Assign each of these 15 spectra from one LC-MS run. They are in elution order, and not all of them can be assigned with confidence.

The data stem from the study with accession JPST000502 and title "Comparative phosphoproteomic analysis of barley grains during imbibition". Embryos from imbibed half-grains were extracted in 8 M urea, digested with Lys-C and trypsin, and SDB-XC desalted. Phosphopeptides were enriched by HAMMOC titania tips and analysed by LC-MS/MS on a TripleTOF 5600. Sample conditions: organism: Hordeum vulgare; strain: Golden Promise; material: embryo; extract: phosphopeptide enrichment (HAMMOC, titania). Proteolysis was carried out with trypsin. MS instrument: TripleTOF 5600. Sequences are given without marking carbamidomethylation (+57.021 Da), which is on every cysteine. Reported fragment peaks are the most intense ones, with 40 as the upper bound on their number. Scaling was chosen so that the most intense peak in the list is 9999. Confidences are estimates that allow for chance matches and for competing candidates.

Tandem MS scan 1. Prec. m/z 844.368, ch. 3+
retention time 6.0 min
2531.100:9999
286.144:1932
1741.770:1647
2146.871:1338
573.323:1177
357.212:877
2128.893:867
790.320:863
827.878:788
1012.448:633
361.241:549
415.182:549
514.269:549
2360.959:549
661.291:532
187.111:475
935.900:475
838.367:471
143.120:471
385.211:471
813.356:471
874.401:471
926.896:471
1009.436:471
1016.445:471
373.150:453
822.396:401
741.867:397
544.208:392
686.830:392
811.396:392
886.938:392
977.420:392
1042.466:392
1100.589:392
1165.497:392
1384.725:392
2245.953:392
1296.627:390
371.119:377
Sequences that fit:
* GLDVEM(ox)ESGDADVNAGSKS(ph)PDTLK (prob. 0.65)
* GLDVEM(ox)ESGDADVNAGS(ph)KSPDTLK (prob. 0.20)
The doubt is over which residue is modified.
Peak annotations, assuming the first:
m/z 143.120: a_2
m/z 286.144: b_3
m/z 357.212: a_4
m/z 361.241: y_3
m/z 385.211: b_4
m/z 573.323: y_5
m/z 661.291: b_6
m/z 790.320: b_7
m/z 822.396: y_17-H3PO4++
m/z 827.878: y_16++
m/z 838.367: parent-H2O+++
m/z 926.896: y_18-H2O++
m/z 935.900: y_18++
m/z 1009.436: y_19++
m/z 1296.627: y_12
m/z 1384.725: y_14-H3PO4
m/z 1741.770: y_17
m/z 2128.893: y_20-H2O
m/z 2146.871: y_20
m/z 2245.953: y_21
m/z 2360.959: y_22
m/z 2531.100: parent

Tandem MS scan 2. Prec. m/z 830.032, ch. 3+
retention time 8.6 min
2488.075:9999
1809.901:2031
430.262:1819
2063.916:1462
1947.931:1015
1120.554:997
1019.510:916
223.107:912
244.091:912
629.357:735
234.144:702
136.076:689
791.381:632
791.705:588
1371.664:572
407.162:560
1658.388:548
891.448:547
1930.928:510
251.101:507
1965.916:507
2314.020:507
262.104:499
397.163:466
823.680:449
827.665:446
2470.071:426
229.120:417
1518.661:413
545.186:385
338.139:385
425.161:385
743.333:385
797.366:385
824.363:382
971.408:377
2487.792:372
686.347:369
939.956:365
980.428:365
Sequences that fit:
* SSSYSS(ph)PNNLNHTGAFDAQPVSK (prob. 0.98)
Chemical formula: C102H155N30O41P
Calculated mass: 2487.0704 Da
Peak annotations:
m/z 136.076: immonium Y
m/z 223.107: internal SY-CO
m/z 234.144: y_2
m/z 244.091: b_3-H2O
m/z 251.101: internal SY
m/z 262.104: b_3
m/z 407.162: b_4-H2O
m/z 425.161: b_4
m/z 430.262: y_4
m/z 629.357: y_6
m/z 686.347: y_13++
m/z 791.381: y_15-NH3++
m/z 797.366: parent-H3PO4+++
m/z 824.363: parent-NH3+++
m/z 891.448: y_8
m/z 939.956: y_18-H3PO4++
m/z 980.428: y_18-NH3++
m/z 1019.510: y_10
m/z 1120.554: y_11
m/z 1371.664: y_13
m/z 1809.901: y_17
m/z 1965.916: y_19-H3PO4
m/z 2063.916: y_19
m/z 2314.020: y_21
m/z 2488.075: parent

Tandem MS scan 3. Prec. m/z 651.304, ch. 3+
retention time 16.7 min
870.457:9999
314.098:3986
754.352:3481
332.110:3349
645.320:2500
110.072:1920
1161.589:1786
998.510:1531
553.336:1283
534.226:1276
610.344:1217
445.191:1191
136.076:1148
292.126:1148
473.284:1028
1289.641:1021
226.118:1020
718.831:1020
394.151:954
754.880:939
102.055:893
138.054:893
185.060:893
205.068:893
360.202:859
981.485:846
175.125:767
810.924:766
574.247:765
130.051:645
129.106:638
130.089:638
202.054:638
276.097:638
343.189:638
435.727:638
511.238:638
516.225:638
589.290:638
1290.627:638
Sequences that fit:
* DSEIAM(ox)GAYQPYHLANR (prob. 0.99)
Chemical formula: C84H126N24O28S
Calculated mass: 1950.8894 Da
Peak annotations:
m/z 102.055: immonium E
m/z 110.072: immonium H
m/z 136.076: immonium Y
m/z 226.118: internal QP
m/z 292.126: internal YQ
m/z 314.098: b_3-H2O
m/z 332.110: b_3
m/z 360.202: y_3
m/z 435.727: y_7++
m/z 445.191: b_4
m/z 473.284: y_4
m/z 516.225: b_5
m/z 610.344: y_5
m/z 645.320: y_11++
m/z 718.831: y_12++
m/z 754.352: y_13++
m/z 870.457: y_7
m/z 981.485: y_8-NH3
m/z 998.510: y_8
m/z 1161.589: y_9
m/z 1289.641: y_11

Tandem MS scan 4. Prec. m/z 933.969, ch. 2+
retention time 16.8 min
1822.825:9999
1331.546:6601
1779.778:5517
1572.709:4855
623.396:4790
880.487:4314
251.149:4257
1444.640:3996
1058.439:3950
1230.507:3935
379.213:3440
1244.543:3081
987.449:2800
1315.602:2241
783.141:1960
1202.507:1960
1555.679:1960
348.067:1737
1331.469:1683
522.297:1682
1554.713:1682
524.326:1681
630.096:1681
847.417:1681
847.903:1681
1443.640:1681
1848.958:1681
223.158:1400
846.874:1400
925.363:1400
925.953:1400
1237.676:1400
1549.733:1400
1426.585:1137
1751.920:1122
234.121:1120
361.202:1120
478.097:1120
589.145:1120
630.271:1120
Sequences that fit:
* DASRAEGKGDAADVHVLR (prob. 0.90)
Chemical formula: C76H127N27O28
Calculated mass: 1865.9344 Da
Peak annotations:
m/z 524.326: y_4
m/z 623.396: y_5
m/z 630.271: b_6
m/z 880.487: y_8
m/z 987.449: b_10
m/z 1237.676: y_12
m/z 1244.543: b_13
m/z 1751.920: y_17

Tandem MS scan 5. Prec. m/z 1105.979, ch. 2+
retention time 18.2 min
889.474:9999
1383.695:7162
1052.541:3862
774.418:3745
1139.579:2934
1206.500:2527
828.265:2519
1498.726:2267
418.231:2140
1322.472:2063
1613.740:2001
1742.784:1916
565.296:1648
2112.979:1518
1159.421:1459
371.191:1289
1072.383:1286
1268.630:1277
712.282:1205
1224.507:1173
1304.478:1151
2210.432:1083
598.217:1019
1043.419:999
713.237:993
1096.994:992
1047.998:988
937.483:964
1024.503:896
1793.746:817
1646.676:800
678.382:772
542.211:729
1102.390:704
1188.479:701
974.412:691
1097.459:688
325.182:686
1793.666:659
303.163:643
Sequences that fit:
* STS(ph)LEDDPFSYPNLFSSKP (prob. 0.40)
* ST(ph)SLEDDPFSYPNLFSSKP (prob. 0.35)
* S(ph)TSLEDDPFSYPNLFSSKP (prob. 0.25)
The doubt is over which residue is modified.
Peak annotations, assuming the first:
m/z 371.191: b_4-H3PO4
m/z 418.231: y_4
m/z 565.296: y_5
m/z 598.217: b_5
m/z 678.382: y_6
m/z 713.237: b_6
m/z 774.418: y_7-H2O
m/z 828.265: b_7
m/z 889.474: y_8
m/z 974.412: b_9-H3PO4
m/z 1052.541: y_9
m/z 1072.383: b_9
m/z 1096.994: parent-H2O++
m/z 1097.459: parent-NH3++
m/z 1139.579: y_10
m/z 1159.421: b_10
m/z 1224.507: b_11-H3PO4
m/z 1268.630: y_11-H2O
m/z 1304.478: b_11-H2O
m/z 1322.472: b_11
m/z 1383.695: y_12
m/z 1498.726: y_13
m/z 1613.740: y_14
m/z 1646.676: b_14
m/z 1742.784: y_15
m/z 1793.746: b_15

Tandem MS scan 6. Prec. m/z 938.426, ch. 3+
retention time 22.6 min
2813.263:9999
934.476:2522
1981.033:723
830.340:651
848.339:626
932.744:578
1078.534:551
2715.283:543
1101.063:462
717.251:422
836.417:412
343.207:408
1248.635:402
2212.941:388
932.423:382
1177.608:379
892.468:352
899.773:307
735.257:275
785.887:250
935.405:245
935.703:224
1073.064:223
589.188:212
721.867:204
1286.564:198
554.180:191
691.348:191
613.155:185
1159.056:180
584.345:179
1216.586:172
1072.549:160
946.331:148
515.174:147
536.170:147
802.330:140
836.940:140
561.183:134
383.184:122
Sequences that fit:
* AGSS(ph)DDGYLPVTGAGHAVGEGGGHQLPAR (prob. 0.50)
* AGS(ph)SDDGYLPVTGAGHAVGEGGGHQLPAR (prob. 0.40)
The doubt is over which residue is modified.
Peak annotations, assuming the first:
m/z 343.207: y_3
m/z 515.174: b_6-H3PO4
m/z 584.345: y_5
m/z 613.155: b_6
m/z 721.867: y_15++
m/z 735.257: b_8-H3PO4
m/z 785.887: y_17++
m/z 836.417: y_18++
m/z 848.339: b_9-H3PO4
m/z 892.468: y_9
m/z 932.423: parent-H2O+++
m/z 932.744: parent-NH3+++
m/z 934.476: y_20++
m/z 946.331: b_9
m/z 1072.549: y_22++
m/z 1078.534: y_11
m/z 1101.063: y_23++
m/z 1177.608: y_12
m/z 1248.635: y_13
m/z 1981.033: y_21
m/z 2813.263: parent

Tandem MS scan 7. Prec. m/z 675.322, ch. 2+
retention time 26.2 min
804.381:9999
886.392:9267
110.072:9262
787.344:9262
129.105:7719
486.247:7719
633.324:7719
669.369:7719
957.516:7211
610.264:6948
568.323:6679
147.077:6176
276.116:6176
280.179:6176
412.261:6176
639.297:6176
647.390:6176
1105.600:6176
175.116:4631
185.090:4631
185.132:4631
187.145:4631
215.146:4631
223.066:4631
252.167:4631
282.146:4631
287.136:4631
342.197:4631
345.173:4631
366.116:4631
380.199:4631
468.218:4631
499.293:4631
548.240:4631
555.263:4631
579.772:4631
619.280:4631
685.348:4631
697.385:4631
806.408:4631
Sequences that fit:
* LAVQSPTS(ph)PLEQ (prob. 0.90)
* LAVQSPT(ph)SPLEQ (prob. 0.05)
The doubt is over which residue is modified.
Chemical formula: C55H93N14O23P
Calculated mass: 1348.6276 Da
Peak annotations, assuming the first:
m/z 147.077: y_1
m/z 276.116: y_2
m/z 412.261: b_4
m/z 486.247: y_4
m/z 499.293: b_5
m/z 697.385: b_7
m/z 1105.600: b_11-H3PO4

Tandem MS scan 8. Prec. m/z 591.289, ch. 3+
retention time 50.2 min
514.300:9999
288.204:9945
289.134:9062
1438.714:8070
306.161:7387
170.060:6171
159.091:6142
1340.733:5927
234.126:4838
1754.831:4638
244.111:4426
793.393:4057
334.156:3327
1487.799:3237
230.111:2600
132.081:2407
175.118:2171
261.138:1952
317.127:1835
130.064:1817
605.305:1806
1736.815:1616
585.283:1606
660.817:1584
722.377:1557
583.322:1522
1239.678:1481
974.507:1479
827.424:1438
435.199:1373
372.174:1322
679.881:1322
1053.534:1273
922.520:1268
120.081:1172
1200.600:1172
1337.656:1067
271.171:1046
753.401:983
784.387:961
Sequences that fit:
* WFTQTASLRS(ph)PEIR (prob. 0.90)
Chemical formula: C76H119N22O25P
Calculated mass: 1770.8454 Da
Peak annotations:
m/z 120.081: immonium F
m/z 159.091: immonium W
m/z 175.118: y_1
m/z 288.204: y_2
m/z 306.161: a_2
m/z 334.156: b_2
m/z 435.199: b_3
m/z 514.300: y_4
m/z 583.322: y_5-H3PO4
m/z 585.283: parent-H2O+++
m/z 605.305: y_10++
m/z 660.817: y_11-NH3++
m/z 784.387: y_13-H2O++
m/z 793.393: y_13++
m/z 1239.678: y_11-H3PO4
m/z 1337.656: y_11
m/z 1340.733: y_12-H3PO4
m/z 1438.714: y_12
m/z 1487.799: y_13-H3PO4

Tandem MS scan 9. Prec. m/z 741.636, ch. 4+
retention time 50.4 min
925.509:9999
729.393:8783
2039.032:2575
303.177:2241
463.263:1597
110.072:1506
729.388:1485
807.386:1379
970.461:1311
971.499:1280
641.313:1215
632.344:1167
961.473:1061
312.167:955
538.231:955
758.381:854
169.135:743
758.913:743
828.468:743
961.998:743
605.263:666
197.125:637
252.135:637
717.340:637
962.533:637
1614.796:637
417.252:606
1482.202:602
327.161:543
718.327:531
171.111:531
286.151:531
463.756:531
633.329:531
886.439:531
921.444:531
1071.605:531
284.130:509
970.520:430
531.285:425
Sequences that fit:
* S(ph)TSIRQPLIHSQNAPATGVPVPTLDQR (prob. 0.55)
* STSIRQPLIHS(ph)QNAPATGVPVPTLDQR (prob. 0.15)
* ST(ph)SIRQPLIHSQNAPATGVPVPTLDQR (prob. 0.10)
* STS(ph)IRQPLIHSQNAPATGVPVPTLDQR (prob. 0.10)
The doubt is over which residue is modified.
Peak annotations, assuming the first:
m/z 110.072: immonium H
m/z 286.151: y_2-NH3
m/z 303.177: y_2
m/z 463.263: y_8++
m/z 531.285: y_4
m/z 632.344: y_5
m/z 729.388: y_6
m/z 807.386: b_14++
m/z 828.468: y_7
m/z 925.509: y_8
m/z 961.473: b_18-H2O++
m/z 970.461: b_18++
m/z 2039.032: b_19

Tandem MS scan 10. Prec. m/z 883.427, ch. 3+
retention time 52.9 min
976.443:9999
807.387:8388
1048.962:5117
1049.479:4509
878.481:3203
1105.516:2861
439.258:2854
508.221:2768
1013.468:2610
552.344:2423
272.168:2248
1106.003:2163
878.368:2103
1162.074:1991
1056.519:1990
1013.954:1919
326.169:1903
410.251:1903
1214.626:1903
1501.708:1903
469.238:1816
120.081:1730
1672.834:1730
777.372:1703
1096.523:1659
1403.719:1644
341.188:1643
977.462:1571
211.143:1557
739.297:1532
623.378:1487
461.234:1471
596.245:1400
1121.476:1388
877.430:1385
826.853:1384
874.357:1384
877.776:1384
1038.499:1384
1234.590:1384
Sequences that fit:
* IDPLLASGNEHPAEEVPSGINPS(ph)PK (prob. 0.90)
Chemical formula: C112H179N30O42P
Calculated mass: 2647.2531 Da
Peak annotations:
m/z 326.169: b_3
m/z 439.258: b_4
m/z 508.221: y_4
m/z 552.344: b_5
m/z 623.378: b_6
m/z 877.430: parent-H2O+++
m/z 878.481: y_9-H3PO4
m/z 976.443: y_9
m/z 1013.468: y_19++
m/z 1048.962: y_20++
m/z 1056.519: y_21-H3PO4++
m/z 1096.523: y_21-H2O++
m/z 1105.516: y_21++
m/z 1162.074: y_22++
m/z 1403.719: y_14-H3PO4
m/z 1501.708: y_14
m/z 1672.834: b_16

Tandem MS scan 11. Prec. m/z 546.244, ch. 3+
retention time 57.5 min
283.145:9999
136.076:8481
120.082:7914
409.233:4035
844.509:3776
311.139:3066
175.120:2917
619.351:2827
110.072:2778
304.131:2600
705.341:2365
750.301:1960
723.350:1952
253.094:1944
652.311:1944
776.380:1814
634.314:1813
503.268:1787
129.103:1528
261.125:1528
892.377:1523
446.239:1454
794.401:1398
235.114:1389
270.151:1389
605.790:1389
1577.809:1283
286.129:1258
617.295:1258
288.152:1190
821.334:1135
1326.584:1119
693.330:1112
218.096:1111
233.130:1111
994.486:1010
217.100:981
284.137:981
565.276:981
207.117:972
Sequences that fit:
* YFFSSLAASSS(ph)PHR (prob. 0.80)
* YFFSSLAASS(ph)SPHR (prob. 0.10)
The doubt is over which residue is modified.
Peak annotations, assuming the first:
m/z 110.072: immonium H
m/z 120.082: immonium F
m/z 136.076: immonium Y
m/z 175.120: y_1
m/z 283.145: a_2
m/z 311.139: b_2
m/z 409.233: y_3
m/z 565.276: y_5-H3PO4
m/z 652.311: y_6-H3PO4
m/z 723.350: y_7-H3PO4
m/z 750.301: y_6
m/z 794.401: y_8-H3PO4
m/z 821.334: y_7
m/z 892.377: y_8
m/z 1326.584: y_12

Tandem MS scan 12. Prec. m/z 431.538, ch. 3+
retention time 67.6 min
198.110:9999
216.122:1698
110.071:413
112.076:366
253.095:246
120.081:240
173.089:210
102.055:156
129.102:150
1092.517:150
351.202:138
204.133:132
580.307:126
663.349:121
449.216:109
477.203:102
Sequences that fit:
* AELDHM(ox)AGTFGK (prob. 0.90)
Chemical formula: C55H85N15O19S
Calculated mass: 1291.5867 Da
Peak annotations:
m/z 102.055: immonium E
m/z 110.071: immonium H
m/z 120.081: immonium F
m/z 129.102: y_1-H2O
m/z 173.089: a_2
m/z 204.133: y_2
m/z 351.202: y_3
m/z 580.307: y_6
m/z 663.349: y_7-CH4SO
m/z 1092.517: y_10

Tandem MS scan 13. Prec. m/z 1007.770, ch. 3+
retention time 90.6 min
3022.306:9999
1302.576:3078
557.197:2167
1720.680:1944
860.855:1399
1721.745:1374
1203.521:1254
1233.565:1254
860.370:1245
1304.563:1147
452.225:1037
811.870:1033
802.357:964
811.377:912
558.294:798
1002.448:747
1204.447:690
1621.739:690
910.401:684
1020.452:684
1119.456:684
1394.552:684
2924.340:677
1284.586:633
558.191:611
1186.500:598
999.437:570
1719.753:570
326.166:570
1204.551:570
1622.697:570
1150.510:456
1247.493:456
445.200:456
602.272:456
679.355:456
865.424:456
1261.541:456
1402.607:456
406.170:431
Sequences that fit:
* ENEKPAEFEEVPVEFEM(ox)SDLVS(ph)ENK (prob. 0.90)
Chemical formula: C127H194N29O52PS
Calculated mass: 3020.2886 Da
Peak annotations:
m/z 557.197: y_4
m/z 558.294: y_5-H3PO4
m/z 602.272: b_10++
m/z 811.377: y_14-H3PO4++
m/z 860.370: y_14++
m/z 1020.452: y_9-H3PO4
m/z 1186.500: b_10-NH3
m/z 1203.521: b_10
m/z 1247.493: y_10
m/z 1284.586: b_11-H2O
m/z 1302.576: b_11
m/z 1394.552: y_11
m/z 1621.739: y_14-H3PO4
m/z 1622.697: y_13

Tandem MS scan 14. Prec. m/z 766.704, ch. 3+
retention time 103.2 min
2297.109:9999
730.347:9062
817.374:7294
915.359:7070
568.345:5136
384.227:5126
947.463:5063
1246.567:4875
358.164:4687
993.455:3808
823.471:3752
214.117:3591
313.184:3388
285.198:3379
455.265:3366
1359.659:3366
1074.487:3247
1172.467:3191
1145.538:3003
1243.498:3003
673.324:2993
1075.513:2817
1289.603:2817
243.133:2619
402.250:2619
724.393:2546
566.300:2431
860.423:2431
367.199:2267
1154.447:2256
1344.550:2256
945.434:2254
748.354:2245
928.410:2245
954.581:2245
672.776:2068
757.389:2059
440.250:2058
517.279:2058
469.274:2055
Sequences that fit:
* AAAVAALSSVLTAEQSGS(ph)SDNLR (prob. 0.65)
* AAAVAALSSVLTAEQSGSS(ph)DNLR (prob. 0.30)
The doubt is over which residue is modified.
Peak annotations, assuming the first:
m/z 214.117: b_3
m/z 313.184: b_4
m/z 384.227: b_5
m/z 402.250: y_3
m/z 455.265: b_6
m/z 517.279: y_4
m/z 568.345: b_7
m/z 672.776: y_12++
m/z 673.324: y_6-H3PO4
m/z 724.393: b_9-H2O
m/z 730.347: y_7-H3PO4
m/z 817.374: y_8-H3PO4
m/z 823.471: b_10-H2O
m/z 915.359: y_8
m/z 945.434: y_9-H3PO4
m/z 954.581: b_11
m/z 993.455: y_19++
m/z 1074.487: y_10-H3PO4
m/z 1145.538: y_11-H3PO4
m/z 1154.447: y_10-H2O
m/z 1172.467: y_10
m/z 1243.498: y_11
m/z 1246.567: y_12-H3PO4
m/z 1344.550: y_12
m/z 1359.659: y_13-H3PO4

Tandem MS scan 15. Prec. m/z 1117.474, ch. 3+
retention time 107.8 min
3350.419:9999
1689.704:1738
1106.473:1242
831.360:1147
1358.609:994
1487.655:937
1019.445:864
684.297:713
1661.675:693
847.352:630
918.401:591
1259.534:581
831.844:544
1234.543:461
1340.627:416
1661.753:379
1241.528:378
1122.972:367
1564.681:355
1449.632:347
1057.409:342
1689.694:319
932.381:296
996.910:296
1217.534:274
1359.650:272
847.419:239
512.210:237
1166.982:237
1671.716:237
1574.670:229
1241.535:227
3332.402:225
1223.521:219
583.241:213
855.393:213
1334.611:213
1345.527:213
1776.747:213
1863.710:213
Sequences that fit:
* SALEHTESSDTTVESDPDSQQSTAYTAST(ph)PK (prob. 0.65)
* SALEHTESSDTTVESDPDSQQSTAYTAS(ph)TPK (prob. 0.30)
The doubt is over which residue is modified.
Peak annotations, assuming the first:
m/z 512.210: y_4
m/z 583.241: y_5
m/z 684.297: y_6
m/z 831.360: y_15++
m/z 847.352: y_7
m/z 855.393: b_8
m/z 918.401: y_8
m/z 932.381: y_17++
m/z 996.910: y_18++
m/z 1019.445: y_9
m/z 1106.473: y_10
m/z 1122.972: b_21++
m/z 1234.543: y_11
m/z 1241.528: b_12-H2O
m/z 1259.534: b_12
m/z 1358.609: b_13
m/z 1449.632: y_13
m/z 1487.655: b_14
m/z 1564.681: y_14
m/z 1574.670: b_15
m/z 1661.675: y_15
m/z 1671.716: b_16-H2O
m/z 1689.704: b_16
m/z 1776.747: y_16
m/z 3350.419: parent